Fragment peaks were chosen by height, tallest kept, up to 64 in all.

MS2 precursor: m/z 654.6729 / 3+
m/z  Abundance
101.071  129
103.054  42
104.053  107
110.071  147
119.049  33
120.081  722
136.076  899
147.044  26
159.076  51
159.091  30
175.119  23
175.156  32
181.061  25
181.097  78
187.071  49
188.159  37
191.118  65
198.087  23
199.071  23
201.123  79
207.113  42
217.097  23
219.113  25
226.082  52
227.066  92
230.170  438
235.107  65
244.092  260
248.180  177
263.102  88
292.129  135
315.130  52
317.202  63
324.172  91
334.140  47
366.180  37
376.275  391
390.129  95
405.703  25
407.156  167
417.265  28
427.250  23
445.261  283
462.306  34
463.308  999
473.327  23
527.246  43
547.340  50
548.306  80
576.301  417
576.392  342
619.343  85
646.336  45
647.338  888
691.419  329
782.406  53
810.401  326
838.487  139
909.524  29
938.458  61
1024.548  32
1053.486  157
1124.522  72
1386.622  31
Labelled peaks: 376.28 = y1; 463.31 = y2; 576.39 = y3; 691.42 = y4; 838.49 = y5; 909.52 = y6; 1024.55 = y7; 317.20 = b1; 445.26 = b2; 576.30 = b3; 647.34 = b4; 810.40 = b5; 938.46 = b6; 1053.49 = b7; 1124.52 = b8; 1386.62 = b10; 427.25 = b2-H2O; 417.27 = a2; 548.31 = a3; 619.34 = a4; 782.41 = a5; 159.08 = internal-DA-CO; 187.07 = internal-DA; 191.12 = internal-AF-CO; 201.12 = internal-IS; 207.11 = internal-AY-CO; 219.11 = internal-AF; 235.11 = internal-AY; 244.09 = internal-QD; 263.10 = internal-FD; 292.13 = internal-YQ; 315.13 = internal-QDA; 334.14 = internal-DAF; 407.16 = internal-YQD; 101.07 = Q immonium; 104.05 = M immonium; 120.08 = F immonium; 136.08 = Y immonium; 230.17 = whole tag
Interpretation: [TMT6plex]-SQMAYQDAFDISK[TMT6plex]
Probability correct: 0.99
Formula: C81[13C]8H138N18[15N]2O27S; Calculated monoisotopic mass: 1960.9970 Da; Precursor error: -0.1 ppm; Bonds covered: 12 of 12; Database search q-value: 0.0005; Species: Oreochromis niloticus; Termini: one end was not made by the enzyme; Order not fixed by the main ion series: none

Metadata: This sample is of Oreochromis niloticus niloticus origin. Digestion protease: trypsin. Fragmentation by HCD; spectra measured on Q Exactive.